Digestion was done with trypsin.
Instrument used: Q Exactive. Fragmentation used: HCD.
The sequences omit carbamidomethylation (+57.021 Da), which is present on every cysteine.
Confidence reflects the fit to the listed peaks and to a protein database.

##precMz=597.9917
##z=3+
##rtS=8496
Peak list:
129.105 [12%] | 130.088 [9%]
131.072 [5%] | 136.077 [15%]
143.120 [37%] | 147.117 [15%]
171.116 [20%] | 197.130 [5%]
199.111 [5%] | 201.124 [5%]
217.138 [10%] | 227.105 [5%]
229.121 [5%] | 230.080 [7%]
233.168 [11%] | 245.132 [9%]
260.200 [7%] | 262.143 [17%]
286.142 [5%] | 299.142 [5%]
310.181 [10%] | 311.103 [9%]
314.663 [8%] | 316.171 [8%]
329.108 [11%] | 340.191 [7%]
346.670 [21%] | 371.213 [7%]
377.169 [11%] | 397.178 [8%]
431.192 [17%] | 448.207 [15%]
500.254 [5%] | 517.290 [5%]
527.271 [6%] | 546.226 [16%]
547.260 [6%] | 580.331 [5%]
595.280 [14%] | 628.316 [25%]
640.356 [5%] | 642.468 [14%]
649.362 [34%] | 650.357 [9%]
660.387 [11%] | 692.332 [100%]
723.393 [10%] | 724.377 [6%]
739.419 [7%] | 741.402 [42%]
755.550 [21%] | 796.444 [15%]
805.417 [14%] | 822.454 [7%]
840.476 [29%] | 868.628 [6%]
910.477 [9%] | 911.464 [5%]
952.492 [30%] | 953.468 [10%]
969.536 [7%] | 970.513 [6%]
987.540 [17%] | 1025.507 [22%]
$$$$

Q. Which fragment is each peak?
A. y1 at 147.117, y2 at 262.143, y3 at 377.169, y4 at 448.207, y5 at 595.280, y6 at 692.332, y6^2 at 346.670, y7 at 805.417, y8 at 952.492, b2 at 199.111, b5 at 500.254, b6 at 628.316, b7 at 741.402, b8 at 840.476, b9 at 987.540, y1-18 at 129.105, y1-17 at 130.088, b7-18 at 723.393, b7-17 at 724.377, b8-18 at 822.454, b9-18 at 969.536, b9-17 at 970.513, a2 at 171.116, internal PF-28 at 217.138, internal PF at 245.132, internal PFA at 316.171, internal PFADD at 546.226, internal PPGFQL at 640.356

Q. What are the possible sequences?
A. TPPGFQLVFLPFADDK
Confidence: high, 99%

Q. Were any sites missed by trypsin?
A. No missed sites.

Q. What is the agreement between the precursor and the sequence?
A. With a calculated m/z of 597.9821, the error comes to +16.1 ppm.